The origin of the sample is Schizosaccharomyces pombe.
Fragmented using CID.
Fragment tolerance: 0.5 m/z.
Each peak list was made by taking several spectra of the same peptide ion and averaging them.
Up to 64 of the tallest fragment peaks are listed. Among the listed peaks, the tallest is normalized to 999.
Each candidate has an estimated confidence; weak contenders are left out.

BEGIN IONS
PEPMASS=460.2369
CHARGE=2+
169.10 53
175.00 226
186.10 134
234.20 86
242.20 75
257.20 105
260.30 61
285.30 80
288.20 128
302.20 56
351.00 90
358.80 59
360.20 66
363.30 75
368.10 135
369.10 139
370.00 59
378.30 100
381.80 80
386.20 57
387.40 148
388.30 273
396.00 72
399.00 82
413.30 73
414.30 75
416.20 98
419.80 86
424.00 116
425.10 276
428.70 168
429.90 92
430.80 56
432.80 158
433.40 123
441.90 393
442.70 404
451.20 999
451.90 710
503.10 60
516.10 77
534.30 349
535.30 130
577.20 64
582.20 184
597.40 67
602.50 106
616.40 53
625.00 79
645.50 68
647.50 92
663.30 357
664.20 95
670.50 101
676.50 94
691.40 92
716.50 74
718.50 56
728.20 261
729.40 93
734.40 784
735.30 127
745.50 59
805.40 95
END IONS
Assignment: ANAEM[Oxidation]VLR, 0.99
Modifications: oxidation on M5 | Formula: C37H66N12O13S | Calculated monoisotopic mass: 918.4593 Da | Intensity explained: 42% | Residues the ladder does not order: A1-N2
Peak identities:
b2-NH3 169.10
y1 175.00
b2 186.10
b3 257.20
y2 288.20
b4-H2O or y6++ 368.10
b4-NH3 369.10
b4 386.20
y3 387.40
parent-H2O++ 451.20
b5-NH3 516.10
y4 534.30
y4 isotope 535.30
y5 663.30
y5 isotope 664.20
y6-H2O 716.50
y6 734.40
y6 isotope 735.30
b7 745.50